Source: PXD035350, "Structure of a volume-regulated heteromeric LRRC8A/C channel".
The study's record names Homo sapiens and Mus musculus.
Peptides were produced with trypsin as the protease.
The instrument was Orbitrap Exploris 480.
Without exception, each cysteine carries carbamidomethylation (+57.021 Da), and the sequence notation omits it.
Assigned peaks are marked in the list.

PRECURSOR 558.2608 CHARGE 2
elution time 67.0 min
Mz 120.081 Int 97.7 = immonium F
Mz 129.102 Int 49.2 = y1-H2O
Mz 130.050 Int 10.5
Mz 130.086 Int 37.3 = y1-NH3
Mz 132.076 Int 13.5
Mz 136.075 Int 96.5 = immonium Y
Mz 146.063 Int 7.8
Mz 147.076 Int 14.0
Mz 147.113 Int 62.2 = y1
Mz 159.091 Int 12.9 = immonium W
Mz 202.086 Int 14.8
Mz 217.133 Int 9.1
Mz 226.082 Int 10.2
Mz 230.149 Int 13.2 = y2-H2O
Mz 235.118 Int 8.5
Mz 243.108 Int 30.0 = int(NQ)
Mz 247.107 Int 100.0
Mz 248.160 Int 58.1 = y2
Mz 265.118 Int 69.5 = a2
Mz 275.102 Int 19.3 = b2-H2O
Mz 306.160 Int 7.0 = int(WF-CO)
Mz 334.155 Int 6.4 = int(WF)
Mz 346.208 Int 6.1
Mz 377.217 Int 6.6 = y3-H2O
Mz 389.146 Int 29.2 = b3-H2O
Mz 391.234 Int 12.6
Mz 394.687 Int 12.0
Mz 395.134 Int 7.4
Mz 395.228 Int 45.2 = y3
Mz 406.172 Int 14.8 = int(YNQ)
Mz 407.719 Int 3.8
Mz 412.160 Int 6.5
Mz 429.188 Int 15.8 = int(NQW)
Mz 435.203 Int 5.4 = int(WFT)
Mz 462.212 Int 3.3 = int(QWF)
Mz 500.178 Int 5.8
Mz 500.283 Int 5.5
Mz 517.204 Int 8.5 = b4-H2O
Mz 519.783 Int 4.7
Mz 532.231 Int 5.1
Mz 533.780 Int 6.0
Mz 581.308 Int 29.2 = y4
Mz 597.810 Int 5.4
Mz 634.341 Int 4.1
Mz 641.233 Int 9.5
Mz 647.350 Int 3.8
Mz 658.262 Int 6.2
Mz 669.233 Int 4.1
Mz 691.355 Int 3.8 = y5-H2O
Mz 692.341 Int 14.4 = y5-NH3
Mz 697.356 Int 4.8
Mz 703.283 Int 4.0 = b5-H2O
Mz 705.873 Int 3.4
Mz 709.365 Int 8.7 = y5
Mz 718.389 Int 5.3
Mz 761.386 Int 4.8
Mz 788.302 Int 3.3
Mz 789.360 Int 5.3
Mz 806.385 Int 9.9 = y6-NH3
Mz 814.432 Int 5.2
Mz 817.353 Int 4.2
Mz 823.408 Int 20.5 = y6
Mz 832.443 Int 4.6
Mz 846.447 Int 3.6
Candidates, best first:
* EYNQWFTK (high, 99%)
Modifications: none | Chemical formula: C53H70N12O15 | Calculated monoisotopic mass: 1114.5084 Da | Precursor mass error: -1.2 ppm | Backbone bonds with an ion: 6 of 7 | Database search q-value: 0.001 | Measured neutral mass: 1114.507 Da | Specificity: one end was not made by the enzyme | Residues whose order the peaks leave open: E1-Y2